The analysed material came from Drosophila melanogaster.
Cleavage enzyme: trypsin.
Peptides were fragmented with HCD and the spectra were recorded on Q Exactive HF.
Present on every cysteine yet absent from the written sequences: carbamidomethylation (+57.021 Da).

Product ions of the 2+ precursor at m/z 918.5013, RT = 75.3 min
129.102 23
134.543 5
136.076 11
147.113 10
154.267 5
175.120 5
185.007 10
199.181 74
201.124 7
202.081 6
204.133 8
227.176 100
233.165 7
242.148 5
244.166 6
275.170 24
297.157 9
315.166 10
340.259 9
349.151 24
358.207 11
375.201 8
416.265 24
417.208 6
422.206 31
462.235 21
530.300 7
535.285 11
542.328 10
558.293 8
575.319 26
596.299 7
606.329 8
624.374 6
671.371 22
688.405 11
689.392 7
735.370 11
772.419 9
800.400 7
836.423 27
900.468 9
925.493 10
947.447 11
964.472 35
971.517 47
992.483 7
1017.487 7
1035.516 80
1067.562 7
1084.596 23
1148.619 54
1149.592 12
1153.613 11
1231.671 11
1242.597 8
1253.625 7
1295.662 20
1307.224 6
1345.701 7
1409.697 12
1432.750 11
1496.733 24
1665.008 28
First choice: ILLSNFLAQTEALM[+15.9949]AGK
Conf.: secure
Close rivals: none
Mods: oxidation on M14; Theoretical neutral mass: 1834.9863 Da; Precursor mass error: +1.0 ppm; Bond coverage: 15 of 16; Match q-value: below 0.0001; Protein match: Glucose-6-phosphate isomerase (Pgi, P52029); Protein positions: 428-444; Protein's organism: Drosophila melanogaster
Labelled peaks:
129.102 23 y(1)-H2O
134.543 5 unassigned
136.076 11 unassigned
147.113 10 y(1)
154.267 5 unassigned
175.120 5 unassigned
185.007 10 unassigned
199.181 74 a(2)
201.124 7 LS internal
202.081 6 SN internal
204.133 8 y(2)
227.176 100 b(2)
233.165 7 unassigned
242.148 5 unassigned
244.166 6 unassigned
275.170 24 y(3)
297.157 9 LSN-H2O internal
315.166 10 LSN internal
340.259 9 b(3)
349.151 24 SNF internal
358.207 11 y(4)-CH4SO
375.201 8 NFL internal
416.265 24 unassigned
417.208 6 unassigned
422.206 31 y(4)
462.235 21 LSNF internal
530.300 7 unassigned
535.285 11 y(5)
542.328 10 y(6)-CH4SO
558.293 8 unassigned
575.319 26 unassigned
596.299 7 unassigned
606.329 8 y(6)
624.374 6 unassigned
671.371 22 b(6)-NH3
688.405 11 b(6)
689.392 7 unassigned
735.370 11 y(7)
772.419 9 y(8)-CH4SO
800.400 7 unassigned
836.423 27 y(8)
900.468 9 unassigned
925.493 10 unassigned
947.447 11 y(9)-NH3
964.472 35 y(9)
971.517 47 y(10)-CH4SO
992.483 7 unassigned
1017.487 7 y(10)-H2O
1035.516 80 y(10)
1067.562 7 unassigned
1084.596 23 b(10)-NH3
1148.619 54 y(11)
1149.592 12 unassigned
1153.613 11 unassigned
1231.671 11 y(12)-CH4SO
1242.597 8 unassigned
1253.625 7 unassigned
1295.662 20 y(12)
1307.224 6 unassigned
1345.701 7 y(13)-CH4SO
1409.697 12 y(13)
1432.750 11 y(14)-CH4SO
1496.733 24 y(14)
1665.008 28 unassigned